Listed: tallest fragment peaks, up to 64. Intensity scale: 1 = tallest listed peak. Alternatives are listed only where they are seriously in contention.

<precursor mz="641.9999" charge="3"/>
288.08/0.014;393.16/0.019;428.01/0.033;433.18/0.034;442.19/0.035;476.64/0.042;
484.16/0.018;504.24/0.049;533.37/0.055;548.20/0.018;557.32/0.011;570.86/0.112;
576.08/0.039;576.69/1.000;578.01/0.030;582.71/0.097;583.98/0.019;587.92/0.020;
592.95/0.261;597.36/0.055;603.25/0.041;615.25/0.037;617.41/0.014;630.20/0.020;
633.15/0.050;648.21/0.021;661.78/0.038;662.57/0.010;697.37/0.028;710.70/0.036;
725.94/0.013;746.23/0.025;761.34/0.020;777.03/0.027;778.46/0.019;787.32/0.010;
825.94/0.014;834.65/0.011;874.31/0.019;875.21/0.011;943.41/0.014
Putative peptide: (tmt)-S(ph)K(tmt)ES(ph)LQEAGK(tmt) [99%]
Modifications: a TMT 6/10/11-plex tag on the N-terminus, phosphorylation on S1, a TMT 6/10/11-plex tag on K2, phosphorylation on S4 and a TMT 6/10/11-plex tag on K10 | Formula: C68[13C]12H139N16[15N]3O30P2 | Calculated mass: 1922.9724 Da | Protein match: Monocarboxylate transporter 1 (Slc16a1, P53986) | Protein positions: 210-219 | Observed mass: 1922.978 Da | Order not fixed by the main ion series: S1-E3, S4-L5, G9-K10
Identified fragments:
433.18 → y2
442.19 → b3^2+
476.64 → b4-H3PO4^2+
504.24 → y3
533.37 → b5-H3PO4^2+
576.69 → y8-H2O^2+
582.71 → b5^2+
597.36 → b6-H3PO4^2+
615.25 → y4-H2O
633.15 → y4
661.78 → b7-H3PO4^2+
697.37 → b8-H3PO4^2+
710.70 → b7^2+
746.23 → b8^2+
761.34 → y5
943.41 → y7-H3PO4

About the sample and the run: The material is from Mus musculus. The digestion used trypsin. The data were collected using CID fragmentation. Fragment tolerance: 0.5 m/z.